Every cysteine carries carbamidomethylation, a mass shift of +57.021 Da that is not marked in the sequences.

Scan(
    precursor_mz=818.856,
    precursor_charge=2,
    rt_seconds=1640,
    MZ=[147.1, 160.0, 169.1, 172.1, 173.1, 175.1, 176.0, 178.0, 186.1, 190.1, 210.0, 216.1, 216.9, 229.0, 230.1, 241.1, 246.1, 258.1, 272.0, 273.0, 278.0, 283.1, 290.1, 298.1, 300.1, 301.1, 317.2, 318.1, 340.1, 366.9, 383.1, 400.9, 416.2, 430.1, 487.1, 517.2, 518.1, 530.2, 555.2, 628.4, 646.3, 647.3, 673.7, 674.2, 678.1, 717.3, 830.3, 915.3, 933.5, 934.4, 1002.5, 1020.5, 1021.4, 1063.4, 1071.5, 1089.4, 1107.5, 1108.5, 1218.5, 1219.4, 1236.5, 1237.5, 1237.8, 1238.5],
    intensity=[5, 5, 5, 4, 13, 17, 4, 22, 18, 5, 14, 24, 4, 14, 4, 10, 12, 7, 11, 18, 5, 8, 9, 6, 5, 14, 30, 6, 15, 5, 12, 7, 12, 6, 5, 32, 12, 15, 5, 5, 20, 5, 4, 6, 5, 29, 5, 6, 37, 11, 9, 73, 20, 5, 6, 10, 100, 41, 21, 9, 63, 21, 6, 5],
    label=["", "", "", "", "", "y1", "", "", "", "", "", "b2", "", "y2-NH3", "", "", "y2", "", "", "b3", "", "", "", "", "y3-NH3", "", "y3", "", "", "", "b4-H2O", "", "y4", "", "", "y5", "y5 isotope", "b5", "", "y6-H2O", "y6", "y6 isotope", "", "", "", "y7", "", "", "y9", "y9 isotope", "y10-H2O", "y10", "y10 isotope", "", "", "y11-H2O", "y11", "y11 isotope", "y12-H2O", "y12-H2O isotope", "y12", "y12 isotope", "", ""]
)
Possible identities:
1. (carb)-GDGQESSDTAETVAAR, probability 80%
2. something else, probability 20%
Neutral mass: 1635.697 Da

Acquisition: Protease: trypsin. The fragments were produced by HCD. Expect fragment mass errors of up to 0.5 m/z.